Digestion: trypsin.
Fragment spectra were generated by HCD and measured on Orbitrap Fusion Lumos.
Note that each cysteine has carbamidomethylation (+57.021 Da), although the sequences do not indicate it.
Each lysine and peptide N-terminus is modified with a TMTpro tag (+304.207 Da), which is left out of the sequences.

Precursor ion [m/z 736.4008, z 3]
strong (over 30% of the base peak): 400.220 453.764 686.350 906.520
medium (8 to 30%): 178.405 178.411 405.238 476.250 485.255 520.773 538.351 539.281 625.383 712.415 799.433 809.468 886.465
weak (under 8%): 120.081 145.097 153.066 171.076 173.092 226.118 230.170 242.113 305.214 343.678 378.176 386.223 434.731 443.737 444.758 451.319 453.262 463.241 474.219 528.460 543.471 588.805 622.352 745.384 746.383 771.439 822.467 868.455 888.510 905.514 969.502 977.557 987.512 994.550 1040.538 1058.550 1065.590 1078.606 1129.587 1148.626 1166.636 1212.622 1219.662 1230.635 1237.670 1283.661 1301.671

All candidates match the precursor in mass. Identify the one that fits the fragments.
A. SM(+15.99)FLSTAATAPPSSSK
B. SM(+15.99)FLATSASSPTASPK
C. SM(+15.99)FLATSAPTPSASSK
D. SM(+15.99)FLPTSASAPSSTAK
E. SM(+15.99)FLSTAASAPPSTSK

SM(+15.99)FLSTAATAPPSSSK, candidate A. b and y ions matched in the spectrum: 19 for A, 7 for B, 9 for C, 4 for D and 10 for E.

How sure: confident, 99%
Peak identities:
imm F: 120.08
int. TA-CO: 145.10
int. TA: 173.09
whole tag: 305.21
y5^2+: 405.24
y6-H2O^2+: 444.76
y1: 451.32
y6^2+: 453.76
y2: 538.35
b2: 539.28
b3-CH4SO: 622.35
y3: 625.38
b3: 686.35
y4: 712.42
a4: 771.44
b4: 799.43
y5: 809.47
b5-CH4SO: 822.47
b5-H2O: 868.46
b5: 886.47
y6-H2O: 888.51
y6: 906.52
b6-H2O: 969.50
y7: 977.56
b6: 987.51
b7-CH4SO: 994.55
b7-H2O: 1040.54
b7: 1058.55
b8-CH4SO: 1065.59
y8: 1078.61
b8: 1129.59
b9-CH4SO: 1166.64
b9-H2O: 1212.62
b9: 1230.64
b10-CH4SO: 1237.67
b10-H2O: 1283.66
b10: 1301.67